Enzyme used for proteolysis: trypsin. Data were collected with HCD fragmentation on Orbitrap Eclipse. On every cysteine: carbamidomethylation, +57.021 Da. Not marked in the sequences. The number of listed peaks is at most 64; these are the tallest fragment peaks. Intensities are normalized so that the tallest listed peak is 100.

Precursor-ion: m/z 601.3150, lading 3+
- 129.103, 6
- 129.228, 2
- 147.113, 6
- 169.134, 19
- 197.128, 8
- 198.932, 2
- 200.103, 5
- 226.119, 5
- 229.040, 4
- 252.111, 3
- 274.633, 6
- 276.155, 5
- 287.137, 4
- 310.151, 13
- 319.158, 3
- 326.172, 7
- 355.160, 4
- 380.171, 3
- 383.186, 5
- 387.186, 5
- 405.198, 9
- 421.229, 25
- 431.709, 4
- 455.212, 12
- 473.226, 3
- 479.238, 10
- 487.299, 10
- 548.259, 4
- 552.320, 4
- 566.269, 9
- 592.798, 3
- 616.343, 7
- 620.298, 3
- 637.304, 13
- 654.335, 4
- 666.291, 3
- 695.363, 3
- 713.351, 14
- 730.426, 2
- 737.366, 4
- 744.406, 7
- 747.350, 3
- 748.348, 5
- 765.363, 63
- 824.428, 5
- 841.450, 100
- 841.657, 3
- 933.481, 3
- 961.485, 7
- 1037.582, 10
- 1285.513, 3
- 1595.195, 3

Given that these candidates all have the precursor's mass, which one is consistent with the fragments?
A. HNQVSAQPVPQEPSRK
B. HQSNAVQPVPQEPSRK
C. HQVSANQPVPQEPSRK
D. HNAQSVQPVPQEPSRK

Choice A, HNQVSAQPVPQEPSRK. b and y ions matched to peaks: 17 for A, 13 for B, 13 for C and 14 for D.

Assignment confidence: 99%
Annotation:
841.450  y7
765.363  b7
421.229  y7(2+)
169.134  PV-CO internal
310.151  b6-H2O(2+)
637.304  b6
1037.582  y9
479.238  b4
487.299  y4
566.269  b5
197.128  PV internal
616.343  y5
744.406  y6
961.485  b9
129.103  y1-H2O
147.113  y1
274.633  b5-H2O(2+)
226.119  QP internal
383.186  b7(2+)
748.348  b7-NH3
200.103  AQ internal
824.428  y7-NH3
737.366  a7
548.259  b5-H2O
431.709  b8(2+)
355.160  PQE internal
287.137  SAQ internal
380.171  b3
319.158  b6(2+)
747.350  b7-H2O
252.111  b2